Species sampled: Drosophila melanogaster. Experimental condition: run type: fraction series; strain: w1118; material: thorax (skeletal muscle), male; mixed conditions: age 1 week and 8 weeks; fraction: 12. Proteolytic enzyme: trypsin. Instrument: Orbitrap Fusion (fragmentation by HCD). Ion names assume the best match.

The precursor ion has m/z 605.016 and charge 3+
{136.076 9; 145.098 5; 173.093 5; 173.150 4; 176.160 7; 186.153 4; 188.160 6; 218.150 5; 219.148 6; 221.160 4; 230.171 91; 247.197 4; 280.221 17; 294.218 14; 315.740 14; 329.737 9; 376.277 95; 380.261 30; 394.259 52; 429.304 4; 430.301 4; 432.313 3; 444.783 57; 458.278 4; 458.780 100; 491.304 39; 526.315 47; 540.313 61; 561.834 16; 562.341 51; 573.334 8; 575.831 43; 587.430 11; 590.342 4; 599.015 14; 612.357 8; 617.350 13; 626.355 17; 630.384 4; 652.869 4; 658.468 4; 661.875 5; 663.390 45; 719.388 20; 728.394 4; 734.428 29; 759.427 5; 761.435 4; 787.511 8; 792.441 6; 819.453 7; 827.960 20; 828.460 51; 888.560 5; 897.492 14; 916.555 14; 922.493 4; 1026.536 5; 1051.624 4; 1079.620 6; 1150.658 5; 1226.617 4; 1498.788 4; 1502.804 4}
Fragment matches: 136.076 = imm. Y | 145.098 = internal AT-CO | 173.093 = internal AT | 230.171 = cleaved tag | 294.218 = b1²⁺ | 329.737 = b2²⁺ | 376.277 = y1 | 394.259 = b3²⁺ | 458.780 = b4²⁺ | 491.304 = y2 | 540.313 = b5²⁺ | 562.341 = y3 | 575.831 = b6²⁺ | 587.430 = b1 | 599.015 = parent-H2O³⁺ | 617.350 = b7-H2O²⁺ | 626.355 = b7²⁺ | 652.869 = b8-H2O²⁺ | 658.468 = b2 | 661.875 = b8²⁺ | 663.390 = y4 | 719.388 = b9²⁺ | 734.428 = y5 | 787.511 = b3 | 888.560 = a4 | 897.492 = y6 | 916.555 = b4 | 1026.536 = y7 | 1051.624 = a5 | 1079.620 = b5 | 1150.658 = b6 | 1226.617 = y9
Interpretation: (tmt)-K(tmt)AEEYATADK(tmt)
ID confidence: 99%
Modified residues: a TMT 6/10/11-plex tag on the N-terminus, a TMT 6/10/11-plex tag on K1 and a TMT 6/10/11-plex tag on K10
Intensity explained: 69%
Backbone bonds with an ion: 9 of 9
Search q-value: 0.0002
Species: Drosophila melanogaster
Measured neutral mass: 1812.026 Da